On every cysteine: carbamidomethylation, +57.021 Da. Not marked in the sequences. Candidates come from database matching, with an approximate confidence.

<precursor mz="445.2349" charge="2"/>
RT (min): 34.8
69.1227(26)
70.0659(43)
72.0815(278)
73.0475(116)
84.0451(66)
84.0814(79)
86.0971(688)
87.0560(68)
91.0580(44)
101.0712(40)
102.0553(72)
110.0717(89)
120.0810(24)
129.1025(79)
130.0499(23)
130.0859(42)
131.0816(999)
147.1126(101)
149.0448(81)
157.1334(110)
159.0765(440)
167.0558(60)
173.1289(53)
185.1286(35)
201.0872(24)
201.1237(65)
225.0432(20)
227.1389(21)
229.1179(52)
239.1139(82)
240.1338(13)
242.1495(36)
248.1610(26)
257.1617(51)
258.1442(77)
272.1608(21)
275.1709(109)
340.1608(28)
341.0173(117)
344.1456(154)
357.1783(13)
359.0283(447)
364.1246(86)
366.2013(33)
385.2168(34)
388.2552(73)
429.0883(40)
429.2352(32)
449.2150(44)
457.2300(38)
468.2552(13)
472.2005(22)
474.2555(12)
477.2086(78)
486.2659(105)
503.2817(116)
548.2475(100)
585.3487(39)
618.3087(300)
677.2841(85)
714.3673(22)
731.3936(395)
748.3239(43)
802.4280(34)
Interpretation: SALDDLQK
Confidence: confident
PTMs: none
Molecular formula: C37H64N10O15
Precursor mass error: -0.0 ppm
Explained intensity: 63%
Backbone bonds with an ion: 7 of 7
Source protein: 3-methylmercaptopropionyl-CoA dehydrogenase (EHO51_10630, A0A3G8M7I9)
Position in protein: 493-500
Observed mass: 888.455 Da
Fragment ions: 131.08 a2; 86.10 imm L/I; 159.08 b2; 731.39 y6; 618.31 y5; 344.15 internal-LDD; 503.28 y4; 157.13 internal-AL-CO; 275.17 y2; 147.11 y1; 129.10 y1-H2O; 84.08 imm K-NH3; 258.14 y2-NH3; 388.26 y3; 84.05 imm Q-NH3; 201.12 internal-LD-CO; 229.12 internal-LD; 257.16 y2-H2O; 130.09 y1-NH3; 101.07 imm Q; 457.23 internal-LDDL; 242.15 internal-LQ; 185.13 internal-AL; 802.43 y7; 366.20 y6++; 472.20 internal-DDLQ; 714.37 y6-NH3; 272.16 b3; 357.18 internal-DLQ

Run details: Species of origin: Methylocystis hydrogenophila. Experimental condition: strain: SC2; material: cells. Protease used: trypsin. Note that the instrument was Q Exactive.